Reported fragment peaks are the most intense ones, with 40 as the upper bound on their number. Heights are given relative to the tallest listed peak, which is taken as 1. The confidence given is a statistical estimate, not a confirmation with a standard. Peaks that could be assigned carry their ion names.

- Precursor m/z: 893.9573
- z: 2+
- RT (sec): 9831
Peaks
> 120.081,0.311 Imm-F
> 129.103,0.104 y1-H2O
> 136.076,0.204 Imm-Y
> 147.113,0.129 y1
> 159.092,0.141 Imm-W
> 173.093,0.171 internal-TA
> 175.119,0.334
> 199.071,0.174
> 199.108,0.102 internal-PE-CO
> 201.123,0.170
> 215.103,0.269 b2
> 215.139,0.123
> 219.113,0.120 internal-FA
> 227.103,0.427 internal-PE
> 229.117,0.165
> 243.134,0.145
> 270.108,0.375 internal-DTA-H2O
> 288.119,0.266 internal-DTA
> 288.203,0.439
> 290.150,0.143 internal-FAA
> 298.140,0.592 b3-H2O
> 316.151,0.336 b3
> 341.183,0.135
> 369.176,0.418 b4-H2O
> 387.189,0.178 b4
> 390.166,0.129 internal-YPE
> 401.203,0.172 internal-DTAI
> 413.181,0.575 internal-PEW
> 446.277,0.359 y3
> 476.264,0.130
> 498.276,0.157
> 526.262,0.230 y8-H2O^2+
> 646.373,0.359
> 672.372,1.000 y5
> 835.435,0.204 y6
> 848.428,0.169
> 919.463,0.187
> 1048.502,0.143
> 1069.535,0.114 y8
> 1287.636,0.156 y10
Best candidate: VDTAIFAAYYPEWLK, 99%
Chemical formula: C88H123N17O23
Monoisotopic mass: 1785.8978 Da
Precursor mass error: +1.3 ppm
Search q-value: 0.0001
From protein: hydrogenase (acceptor) (hybC, B4F2X0)
Protein positions: 260-274
Probable co-eluting peptide: IENQEGLNNFDEILEASDGIMVAR, 3+, precursor 893.10. Ions: y1 (175.119); b2 (243.134); y4 (476.264); y6 (646.373); y8 (848.428); y9 (919.463)

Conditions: The study's record names Candida albicans and Proteus mirabilis HI4320. The sample: strain: HI4320; medium: KBM cell culture medium; treatment: none (unconditioned medium); time: 5 h. Cleavage enzyme: trypsin. The instrument in this experiment was Q Exactive HF.